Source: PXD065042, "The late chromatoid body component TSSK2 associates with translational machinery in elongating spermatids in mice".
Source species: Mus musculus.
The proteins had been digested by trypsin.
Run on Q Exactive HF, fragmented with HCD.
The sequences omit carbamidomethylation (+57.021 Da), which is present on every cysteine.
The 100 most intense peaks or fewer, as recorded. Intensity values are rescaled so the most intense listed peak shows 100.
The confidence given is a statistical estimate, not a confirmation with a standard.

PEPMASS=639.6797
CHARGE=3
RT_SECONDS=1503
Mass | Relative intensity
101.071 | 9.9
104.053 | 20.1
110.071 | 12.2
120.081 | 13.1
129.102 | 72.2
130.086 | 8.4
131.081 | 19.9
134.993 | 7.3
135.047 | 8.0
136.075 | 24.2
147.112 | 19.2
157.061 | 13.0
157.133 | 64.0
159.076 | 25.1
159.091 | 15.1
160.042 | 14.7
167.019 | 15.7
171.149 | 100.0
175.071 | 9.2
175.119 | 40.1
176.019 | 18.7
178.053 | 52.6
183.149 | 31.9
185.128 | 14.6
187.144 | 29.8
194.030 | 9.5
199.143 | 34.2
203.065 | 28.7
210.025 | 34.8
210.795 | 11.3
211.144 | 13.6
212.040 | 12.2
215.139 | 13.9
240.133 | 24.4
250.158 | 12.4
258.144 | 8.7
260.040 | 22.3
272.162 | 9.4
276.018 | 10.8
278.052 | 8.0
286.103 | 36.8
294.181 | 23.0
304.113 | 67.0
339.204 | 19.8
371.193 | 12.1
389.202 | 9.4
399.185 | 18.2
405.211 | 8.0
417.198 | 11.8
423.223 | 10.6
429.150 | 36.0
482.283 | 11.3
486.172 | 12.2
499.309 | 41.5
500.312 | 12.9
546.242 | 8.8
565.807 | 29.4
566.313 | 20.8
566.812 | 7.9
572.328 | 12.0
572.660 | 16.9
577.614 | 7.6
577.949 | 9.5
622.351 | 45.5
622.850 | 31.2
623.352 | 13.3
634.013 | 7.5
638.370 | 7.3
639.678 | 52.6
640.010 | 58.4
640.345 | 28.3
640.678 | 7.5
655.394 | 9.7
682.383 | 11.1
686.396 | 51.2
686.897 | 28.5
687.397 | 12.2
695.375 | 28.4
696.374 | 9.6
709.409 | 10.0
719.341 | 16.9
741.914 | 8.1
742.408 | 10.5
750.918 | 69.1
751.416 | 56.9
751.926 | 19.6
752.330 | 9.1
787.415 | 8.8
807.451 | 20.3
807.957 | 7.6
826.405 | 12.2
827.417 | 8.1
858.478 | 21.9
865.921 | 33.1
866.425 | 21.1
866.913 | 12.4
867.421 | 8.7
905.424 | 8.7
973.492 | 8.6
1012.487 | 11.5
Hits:
  SDTIEKLSSVMAGVPARR | 0.99
Modifications: none | Molecular formula: C80H141N25O27S | Share of listed intensity explained: 44% | Bonds covered: 9 of 17 | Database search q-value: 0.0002 | From protein: WD repeat-containing protein 62 (Wdr62, Q3U3T8) | Protein positions: 12-29 | Taxon: Mus musculus | Observed mass: 1916.017 Da | Order not shown by the fragments: S1-D2, S8-A12, G13-V14, P15-R17
Peak identities: 750.918 y(14)²⁺, 304.113 b(3), 640.010 precursor³⁺ M+1, 751.416 y(14)²⁺ M+1, 639.678 precursor³⁺, 686.396 y(13)²⁺, 622.351 y(12)²⁺, 499.309 y(4), 175.119 y(1), 286.103 b(3)-H2O, 622.850 y(12)²⁺ M+1, 565.807 y(11)²⁺, 203.065 b(2), 686.897 y(13)²⁺ M+1, 640.345 precursor³⁺ M+2, 566.313 y(11)²⁺ M+1, 807.451 y(15)²⁺, 104.053 imm(M), 399.185 b(4)-H2O, 572.660 y(16)³⁺ M+1, 623.352 y(12)²⁺ M+2, 500.312 y(4) M+1, 250.158 y(4)²⁺, 687.397 y(13)²⁺ M+2, 572.328 y(16)³⁺, 417.198 b(4), 482.283 y(4)-NH3, 742.408 y(14)-NH3²⁺, 709.409 y(7)-NH3, 655.394 y(6), 389.202 a(4), 175.071 a(2), 787.415 b(7), 546.242 b(5), 741.914 y(14)-H2O²⁺, 566.812 y(11)²⁺ M+2, 807.957 y(15)²⁺ M+1, 640.678 precursor³⁺ M+3